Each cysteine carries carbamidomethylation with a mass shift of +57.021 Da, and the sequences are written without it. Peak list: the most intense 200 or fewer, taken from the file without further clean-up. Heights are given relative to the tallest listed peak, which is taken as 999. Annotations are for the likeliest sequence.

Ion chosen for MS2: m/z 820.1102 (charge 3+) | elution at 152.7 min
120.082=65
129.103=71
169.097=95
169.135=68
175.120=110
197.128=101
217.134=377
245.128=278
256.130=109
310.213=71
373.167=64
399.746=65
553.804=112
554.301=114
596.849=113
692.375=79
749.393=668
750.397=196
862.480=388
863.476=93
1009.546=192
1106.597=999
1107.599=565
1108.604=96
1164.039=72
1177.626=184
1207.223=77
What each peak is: 175.120 is y_1 +R, 692.375 is y_5, 749.393 is y_6 +G, 862.480 is y_7 +I, 1009.546 is y_8 +F, 1106.597 is y_9 +P, 553.804 is y_9^2, 1177.626 is y_10 +A, 256.130 is b_3-H2O, 169.097 is int(AP), 169.135 is int(PV-CO), 197.128 is int(PV), 217.134 is int(PF-CO), 245.128 is int(PF), 310.213 is int(PVI), 120.082 is imm. F, 554.301 is y_9^2 13C, 750.397 is y_6 13C, 863.476 is y_7 13C, 1107.599 is y_9 13C, 1108.604 is y_9 13C2
Putative peptide: ATTPVIMVGPGTGVAPFIGFIQER
Match confidence: probable, 90%
PTMs: none | Bonds covered: 7 of 23 | Protein's organism: Homo sapiens | Measured neutral mass: 2457.309 Da | Order taken from the database: A1-V14, F20-E23

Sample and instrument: Species sampled: Homo sapiens. Proteins were cut into peptides with trypsin. Instrument = Q Exactive.